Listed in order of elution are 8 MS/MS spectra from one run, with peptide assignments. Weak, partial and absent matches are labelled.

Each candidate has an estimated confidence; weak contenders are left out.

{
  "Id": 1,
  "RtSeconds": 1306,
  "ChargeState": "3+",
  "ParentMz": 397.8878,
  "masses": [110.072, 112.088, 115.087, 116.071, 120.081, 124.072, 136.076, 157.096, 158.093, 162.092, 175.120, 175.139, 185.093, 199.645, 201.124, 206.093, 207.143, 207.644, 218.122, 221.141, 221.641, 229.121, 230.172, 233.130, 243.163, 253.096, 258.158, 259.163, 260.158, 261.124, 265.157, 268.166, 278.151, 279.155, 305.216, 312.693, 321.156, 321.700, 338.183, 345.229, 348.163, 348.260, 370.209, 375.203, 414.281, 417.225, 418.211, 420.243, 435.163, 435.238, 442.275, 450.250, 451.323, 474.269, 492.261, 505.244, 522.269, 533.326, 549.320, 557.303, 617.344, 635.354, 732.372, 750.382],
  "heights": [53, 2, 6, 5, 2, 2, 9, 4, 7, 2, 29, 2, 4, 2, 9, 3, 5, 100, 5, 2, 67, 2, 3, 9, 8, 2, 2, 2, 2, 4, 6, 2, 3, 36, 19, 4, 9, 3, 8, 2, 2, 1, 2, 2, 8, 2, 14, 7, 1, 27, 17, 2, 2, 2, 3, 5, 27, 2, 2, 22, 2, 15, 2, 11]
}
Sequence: [TMTpro]-HDLSPYR (high, 99%)
Elemental formula: C47[13C]7H83N13[15N]2O15
Theoretical neutral mass: 1190.6369 Da
Organism: Mus musculus
Measured neutral mass: 1190.642 Da
Residues whose order the peaks leave open: none
Assigned peaks: 175.120: y1, 338.183: y2, 435.238: y3, 218.122: y3^2+, 522.269: y4, 635.354: y5, 750.382: y6, 442.275: b1, 221.641: b1^2+, 557.303: b2, 279.155: b2^2+, 158.093: y1-17, 321.156: y2-17, 417.225: y3-18, 418.211: y3-17, 505.244: y4-17, 617.344: y5-18, 732.372: y6-18, 370.209: b4-18^2+, 414.281: a1, 157.096: internal SP-28, 185.093: internal SP, 201.124: internal LS, 229.121: internal DL, 233.130: internal PY-28, 261.124: internal PY, 110.072: imm H, 112.088: imm R-17, 136.076: imm Y, 305.216: tag ion

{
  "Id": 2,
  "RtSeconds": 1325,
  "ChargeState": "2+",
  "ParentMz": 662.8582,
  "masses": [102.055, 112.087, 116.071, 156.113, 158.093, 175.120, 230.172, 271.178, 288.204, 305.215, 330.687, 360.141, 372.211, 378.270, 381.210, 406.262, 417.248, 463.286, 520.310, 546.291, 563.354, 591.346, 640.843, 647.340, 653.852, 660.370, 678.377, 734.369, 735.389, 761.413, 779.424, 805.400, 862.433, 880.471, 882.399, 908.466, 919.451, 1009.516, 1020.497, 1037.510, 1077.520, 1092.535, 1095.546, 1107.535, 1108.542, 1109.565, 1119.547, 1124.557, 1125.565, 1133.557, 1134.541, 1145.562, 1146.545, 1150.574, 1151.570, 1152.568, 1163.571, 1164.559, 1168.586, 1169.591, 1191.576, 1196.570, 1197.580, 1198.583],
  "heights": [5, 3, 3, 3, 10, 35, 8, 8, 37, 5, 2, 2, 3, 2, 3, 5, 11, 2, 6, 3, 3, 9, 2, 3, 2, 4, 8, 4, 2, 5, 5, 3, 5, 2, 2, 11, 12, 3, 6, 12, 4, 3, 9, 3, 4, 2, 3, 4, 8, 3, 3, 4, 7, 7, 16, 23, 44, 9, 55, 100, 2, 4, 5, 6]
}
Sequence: [TMTpro]-TGGASTEELR (high, 99%)
Elemental formula: C48[13C]7H94N14[15N]2O21
Theoretical neutral mass: 1323.6955 Da
Organism: Mus musculus
Measured neutral mass: 1323.702 Da
Residues whose order the peaks leave open: none
Assigned peaks: 175.120: y1, 288.204: y2, 417.248: y3, 546.291: y4, 647.340: y5, 734.369: y6, 805.400: y7, 862.433: y8, 919.451: y9, 406.262: b1, 463.286: b2, 520.310: b3, 591.346: b4, 678.377: b5, 779.424: b6, 908.466: b7, 1037.510: b8, 158.093: y1-17, 271.178: y2-17, 660.370: b5-18, 761.413: b6-18, 378.270: a1, 880.471: a7, 1009.516: a8, 653.852: prec-18^2+, 360.141: internal TEE, 102.055: imm E, 112.087: imm R-17, 305.215: tag ion

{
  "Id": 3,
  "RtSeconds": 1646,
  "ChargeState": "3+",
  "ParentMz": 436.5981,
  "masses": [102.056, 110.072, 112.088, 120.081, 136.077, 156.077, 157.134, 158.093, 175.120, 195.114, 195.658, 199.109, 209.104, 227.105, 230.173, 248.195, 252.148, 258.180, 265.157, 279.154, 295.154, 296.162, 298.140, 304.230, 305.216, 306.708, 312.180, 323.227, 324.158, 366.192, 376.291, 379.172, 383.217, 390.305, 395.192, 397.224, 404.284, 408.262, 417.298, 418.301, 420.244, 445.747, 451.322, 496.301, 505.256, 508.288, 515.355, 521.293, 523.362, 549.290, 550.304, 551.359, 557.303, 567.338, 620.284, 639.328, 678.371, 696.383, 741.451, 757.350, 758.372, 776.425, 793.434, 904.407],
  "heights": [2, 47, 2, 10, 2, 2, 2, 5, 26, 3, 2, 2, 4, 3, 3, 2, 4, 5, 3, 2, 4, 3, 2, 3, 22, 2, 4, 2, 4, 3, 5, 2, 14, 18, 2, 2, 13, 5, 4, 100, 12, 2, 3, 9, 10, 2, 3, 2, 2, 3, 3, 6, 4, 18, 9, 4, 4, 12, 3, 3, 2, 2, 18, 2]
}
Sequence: [TMTpro]-LPPEALAHR (high, 99%)
Elemental formula: C53[13C]7H99N15[15N]2O15
Theoretical neutral mass: 1306.7682 Da
Organism: Mus musculus
Measured neutral mass: 1306.772 Da
Residues whose order the peaks leave open: none
Assigned peaks: 175.120: y1, 312.180: y2, 383.217: y3, 496.301: y4, 567.338: y5, 696.383: y6, 793.434: y7, 397.224: y7^2+, 445.747: y8^2+, 418.301: b1, 515.355: b2, 741.451: b4, 158.093: y1-17, 295.154: y2-17, 366.192: y3-17, 678.371: y6-18, 390.305: a1, 195.114: internal PP, 199.109: internal PE-28, 209.104: internal AH, 227.105: internal PE, 298.140: internal PEA, 324.158: internal PPE, 395.192: internal PPEA, 102.056: imm E, 110.072: imm H, 112.088: imm R-17, 305.216: tag ion

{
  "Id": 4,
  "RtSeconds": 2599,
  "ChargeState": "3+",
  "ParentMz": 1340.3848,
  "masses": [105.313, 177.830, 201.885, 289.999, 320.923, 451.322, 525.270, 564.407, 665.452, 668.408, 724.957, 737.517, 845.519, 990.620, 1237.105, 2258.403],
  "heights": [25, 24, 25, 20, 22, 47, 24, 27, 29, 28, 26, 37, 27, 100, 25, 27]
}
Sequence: [TMTpro]-K[TMTpro]ILEENITSAEASGEQQDGEYQPEVTLK[TMTpro] (fairly high, 90%)
Elemental formula: C156[13C]21H287N37[15N]6O61
Theoretical neutral mass: 4018.1204 Da
Organism: Mus musculus
Measured neutral mass: 4018.133 Da
Residues whose order the peaks leave open: I2-N6, T8-Q22, P23-V25
Assigned peaks: 451.322: y1, 564.407: y2, 665.452: y3, 990.620: y6, 737.517: b1, 668.408: b6^2+, 724.957: b7^2+, 845.519: b10-18^2+

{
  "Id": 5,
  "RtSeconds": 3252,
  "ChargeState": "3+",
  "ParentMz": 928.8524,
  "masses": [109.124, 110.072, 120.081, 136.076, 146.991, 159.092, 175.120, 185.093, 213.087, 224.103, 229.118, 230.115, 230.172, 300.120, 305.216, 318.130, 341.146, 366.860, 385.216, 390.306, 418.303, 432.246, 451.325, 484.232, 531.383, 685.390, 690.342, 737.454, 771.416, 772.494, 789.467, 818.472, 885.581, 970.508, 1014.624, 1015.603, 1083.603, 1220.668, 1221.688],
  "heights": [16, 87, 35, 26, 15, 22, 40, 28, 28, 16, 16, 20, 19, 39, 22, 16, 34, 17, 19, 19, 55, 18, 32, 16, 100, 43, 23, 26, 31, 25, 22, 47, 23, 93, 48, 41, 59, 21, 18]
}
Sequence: [TMTpro]-LLPSGLEPDQPLHLGVEGGPLWR (fairly high, 90%)
Elemental formula: C122[13C]7H203N31[15N]2O35
Theoretical neutral mass: 2783.5295 Da
Organism: Mus musculus
Measured neutral mass: 2783.535 Da
Residues whose order the peaks leave open: P3-G5, P8-L12, G15-E17, G18-W22
Assigned peaks: 175.120: y1, 685.390: y6, 970.508: y9, 1083.603: y10, 1220.668: y11, 418.303: b1, 531.383: b2, 772.494: b5, 885.581: b6, 1014.624: b7, 771.416: y14-17^2+, 390.306: a1, 185.093: internal PS, 213.087: internal PD, 229.118: internal VE, 341.146: internal PDQ, 110.072: imm H, 159.092: imm W, 305.216: tag ion

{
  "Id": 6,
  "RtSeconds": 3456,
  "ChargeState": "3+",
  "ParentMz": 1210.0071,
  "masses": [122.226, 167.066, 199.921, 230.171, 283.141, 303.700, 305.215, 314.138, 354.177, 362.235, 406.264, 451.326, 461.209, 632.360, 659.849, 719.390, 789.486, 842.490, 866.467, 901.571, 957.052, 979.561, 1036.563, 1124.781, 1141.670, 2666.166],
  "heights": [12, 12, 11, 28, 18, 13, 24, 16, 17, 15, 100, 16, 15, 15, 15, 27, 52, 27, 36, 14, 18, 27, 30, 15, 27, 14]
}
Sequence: [TMTpro]-TPESFLGPNAALVDLDSLVSRPGPTPPGSK[TMTpro] (fairly high, 90%)
Elemental formula: C150[13C]14H265N37[15N]4O50
Theoretical neutral mass: 3626.9805 Da
Organism: Mus musculus
Measured neutral mass: 3626.999 Da
Residues whose order the peaks leave open: P2-E3, P8-D16, S17-R21, P22-T25, P26-S29
Assigned peaks: 451.326: y1, 789.486: y5, 1141.670: y9, 842.490: y14^2+, 406.264: b1, 632.360: b3, 719.390: b4, 866.467: b5, 979.561: b6, 1036.563: b7, 283.141: internal PNA, 314.138: internal PES, 354.177: internal PNAA, 461.209: internal PESF, 305.215: tag ion

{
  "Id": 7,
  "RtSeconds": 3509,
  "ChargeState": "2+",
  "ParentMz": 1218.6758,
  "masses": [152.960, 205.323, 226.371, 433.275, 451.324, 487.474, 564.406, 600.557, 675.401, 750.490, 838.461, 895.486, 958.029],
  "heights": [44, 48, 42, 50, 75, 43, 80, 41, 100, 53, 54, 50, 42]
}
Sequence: [TMTpro]-GALEYGITSDDIFWLK[TMTpro] (fairly high, 90%)
Elemental formula: C102[13C]14H176N20[15N]4O32
Theoretical neutral mass: 2435.3234 Da
Organism: Mus musculus
Measured neutral mass: 2435.337 Da
Residues whose order the peaks leave open: G1-A2, L3-E4, I7-F13
Assigned peaks: 451.324: y1, 564.406: y2, 750.490: y3, 433.275: b2, 675.401: b4, 838.461: b5, 895.486: b6

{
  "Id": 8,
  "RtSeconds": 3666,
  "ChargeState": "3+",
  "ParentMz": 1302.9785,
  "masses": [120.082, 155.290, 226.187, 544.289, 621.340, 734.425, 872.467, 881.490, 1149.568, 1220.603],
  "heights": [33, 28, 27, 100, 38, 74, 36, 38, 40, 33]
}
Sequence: [TMTpro]-NMALFEEEMDTSPMVSSLLSGLANYTNLPQGSR (low, 60%)
Measured neutral mass: 3905.914 Da
Assigned peaks: 544.289: y5, 872.467: y8, 1149.568: y10, 1220.603: y11, 621.340: b3, 734.425: b4, 881.490: b5, 120.082: imm F

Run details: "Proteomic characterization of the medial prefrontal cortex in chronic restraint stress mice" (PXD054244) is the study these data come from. This one is from Mus musculus. Experimental condition: material: medial prefrontal cortex. Proteins were subjected to digestion with trypsin. The mass spectrometer used for acquisition was Orbitrap Fusion Lumos.